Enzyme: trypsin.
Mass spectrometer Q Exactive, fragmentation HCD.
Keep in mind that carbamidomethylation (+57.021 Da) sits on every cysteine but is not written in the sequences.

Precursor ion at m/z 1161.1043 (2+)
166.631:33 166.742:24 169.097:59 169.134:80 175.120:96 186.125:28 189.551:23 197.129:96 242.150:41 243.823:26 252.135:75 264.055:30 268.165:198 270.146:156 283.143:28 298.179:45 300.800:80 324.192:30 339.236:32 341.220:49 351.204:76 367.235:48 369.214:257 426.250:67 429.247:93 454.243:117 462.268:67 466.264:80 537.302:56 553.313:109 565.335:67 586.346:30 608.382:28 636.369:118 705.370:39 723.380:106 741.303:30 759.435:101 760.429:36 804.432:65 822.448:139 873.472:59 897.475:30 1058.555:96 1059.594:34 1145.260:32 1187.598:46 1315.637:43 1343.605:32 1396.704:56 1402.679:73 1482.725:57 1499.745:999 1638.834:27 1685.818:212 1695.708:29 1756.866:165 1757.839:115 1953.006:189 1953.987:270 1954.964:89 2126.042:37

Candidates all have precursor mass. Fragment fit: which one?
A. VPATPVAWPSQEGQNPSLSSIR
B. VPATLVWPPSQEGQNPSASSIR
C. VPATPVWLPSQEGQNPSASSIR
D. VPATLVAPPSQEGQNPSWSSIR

A, VPATPVAWPSQEGQNPSLSSIR. Matched b and y fragment ions: 19 for A, 6 for B, 9 for C and 6 for D.

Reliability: confident, 99%
Peak identities:
- y1, 175.12
- y4, 462.27
- y7, 759.44
- y8, 873.47
- y10, 1058.56
- y11, 1187.60
- y12, 1315.64
- y13, 1402.68
- y14, 1499.75
- y15, 1685.82
- y16, 1756.87
- y18, 1953.01
- b2, 197.13
- b3, 268.17
- b4, 369.21
- b5, 466.26
- b6, 565.34
- b7, 636.37
- b8, 822.45
- y14-NH3, 1482.73
- b4-H2O, 351.20
- b8-H2O, 804.43
- a2, 169.13
- a4, 341.22
- internal-PA, 169.10
- internal-PAT-H2O, 252.14
- internal-PAT, 270.15
- internal-PVAW, 454.24
- internal-PATPVA, 537.30